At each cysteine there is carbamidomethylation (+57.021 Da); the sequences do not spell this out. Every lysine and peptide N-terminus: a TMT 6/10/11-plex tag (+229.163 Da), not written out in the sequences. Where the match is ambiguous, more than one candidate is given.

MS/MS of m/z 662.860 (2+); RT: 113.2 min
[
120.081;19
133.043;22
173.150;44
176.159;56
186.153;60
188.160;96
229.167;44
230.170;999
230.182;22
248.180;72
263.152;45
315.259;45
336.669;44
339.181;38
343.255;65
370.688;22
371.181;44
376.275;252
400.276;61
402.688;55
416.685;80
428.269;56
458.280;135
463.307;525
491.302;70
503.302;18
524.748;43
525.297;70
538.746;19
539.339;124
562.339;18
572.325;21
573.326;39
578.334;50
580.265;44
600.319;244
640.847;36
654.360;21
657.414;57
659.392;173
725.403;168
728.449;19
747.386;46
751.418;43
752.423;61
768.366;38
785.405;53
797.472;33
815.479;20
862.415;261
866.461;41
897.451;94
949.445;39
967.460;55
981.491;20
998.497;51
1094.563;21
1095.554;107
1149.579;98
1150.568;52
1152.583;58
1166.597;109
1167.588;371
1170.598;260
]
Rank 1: PTGDFDSK (prob. 99%)
PTMs: only the fixed ones
Bonds covered: 6 of 7
Organism: Homo sapiens
Precursor neutral mass: 1323.705 Da
Interpreted peaks: imm. F 120.08, tag ion 230.17, y1 376.28, a2 400.28, b2 428.27, y2 463.31, a4 572.33, y3 578.33, b4 600.32, y4 725.40, b5 747.39, b6 862.42, y6 897.45, b7 949.45, y7 998.50

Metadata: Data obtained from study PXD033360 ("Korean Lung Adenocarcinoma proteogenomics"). This one is from Homo sapiens. The sample: material: lung tissue; clinical group: never-smoker lung adenocarcinoma without EGFR or ALK alteration; extract: tryptic peptides, high-pH reversed-phase fraction, global proteome; fraction: 9. Enzymatic digestion was performed using trypsin. Run on Q Exactive, fragmented with HCD.